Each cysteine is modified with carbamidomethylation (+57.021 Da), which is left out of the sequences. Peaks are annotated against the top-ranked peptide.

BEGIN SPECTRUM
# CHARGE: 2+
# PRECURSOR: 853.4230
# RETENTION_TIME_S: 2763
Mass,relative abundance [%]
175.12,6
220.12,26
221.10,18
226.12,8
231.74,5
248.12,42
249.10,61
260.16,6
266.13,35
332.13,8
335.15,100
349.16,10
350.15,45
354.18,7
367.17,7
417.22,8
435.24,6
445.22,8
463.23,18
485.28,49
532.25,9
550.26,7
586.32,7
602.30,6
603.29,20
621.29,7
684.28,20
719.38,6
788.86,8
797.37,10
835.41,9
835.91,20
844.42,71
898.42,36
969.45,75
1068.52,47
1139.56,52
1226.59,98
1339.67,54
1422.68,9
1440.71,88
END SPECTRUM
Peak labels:
175.12	y1 +R
335.15	y2 +C
684.28	y5 +AYD
797.37	y6 +L
898.42	y7 +T
969.45	y8 +A
1068.52	y9 +V
1139.56	y10 +A
1226.59	y11 +S
1339.67	y12 +L
1440.71	y13 +T
266.13	b2 +QH
367.17	b3 +T
248.12	b2-H2O
249.10	b2-NH3
349.16	b3-H2O
350.15	b3-NH3
463.23	b4-NH3
550.26	b5-NH3
621.29	b6-NH3
719.38	b7-H2O
844.42	parent-H2O++
Leading candidate: QHTLSAVATLAYDCR (confidence 0.99)
Elemental formula: C72H116N22O24S
Monoisotopic mass: 1704.8254 Da
Precursor error: +3.6 ppm
Matched intensity: 79%
Cleavages seen: 11 of 14
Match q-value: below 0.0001
From protein: Lytic murein transglycosylase, hypothetical (BruAb1_1807, Q57B61)
Protein positions: 144-158
Measured neutral mass: 1704.831 Da

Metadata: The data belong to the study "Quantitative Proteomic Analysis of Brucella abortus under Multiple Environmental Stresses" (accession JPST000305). Sampled organism(s): Brucella abortus. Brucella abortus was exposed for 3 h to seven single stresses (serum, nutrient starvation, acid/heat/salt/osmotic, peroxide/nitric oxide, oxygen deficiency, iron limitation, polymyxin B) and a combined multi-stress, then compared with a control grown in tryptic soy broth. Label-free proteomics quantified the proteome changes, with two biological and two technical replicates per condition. The sample: strain: 104-M; material: cells. Enzyme used for proteolysis: trypsin. Acquisition instrument: Q Exactive.